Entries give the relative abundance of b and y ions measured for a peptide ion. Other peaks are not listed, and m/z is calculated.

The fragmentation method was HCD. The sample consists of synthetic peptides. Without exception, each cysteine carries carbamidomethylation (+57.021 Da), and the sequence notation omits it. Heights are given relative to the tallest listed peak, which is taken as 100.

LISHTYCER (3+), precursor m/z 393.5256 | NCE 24
952.394 / 2 y7, 865.362 / 4 y6, 728.303 / 56 y5, 627.255 / 22 y4, 533.243 / 69 y8(2+),
476.701 / 100 y7(2+), 464.192 / 10 y3, 451.266 / 1 b4, 433.185 / 44 y6(2+), 314.131 / 1 y4(2+),
304.162 / 2 y2, 276.661 / 1 b5(2+), 227.175 / 5 b2, 226.137 / 1 b4(2+), 175.119 / 5 y1

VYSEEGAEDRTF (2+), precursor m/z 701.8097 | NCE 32
1303.544 / 11 y11, 1140.480 / 100 y10, 1136.485 / 1 b10, 1053.448 / 21 y9, 924.406 / 42 y8,
795.363 / 60 y7, 738.342 / 13 y6, 667.305 / 14 y5, 652.276 / 2 y11(2+), 608.256 / 1 b5,
538.262 / 15 y4, 527.228 / 1 y9(2+), 479.214 / 2 b4, 462.707 / 1 y8(2+), 423.235 / 13 y3,
350.171 / 8 b3, 267.134 / 2 y2, 263.139 / 24 b2, 166.086 / 2 y1

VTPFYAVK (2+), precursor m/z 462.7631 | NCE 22
825.451 / 3 y7, 724.403 / 84 y6, 627.350 / 3 y5, 480.282 / 2 y4, 413.229 / 5 y7(2+),
362.705 / 100 y6(2+), 317.218 / 1 y3, 246.181 / 1 y2, 201.123 / 30 b2, 147.113 / 1 y1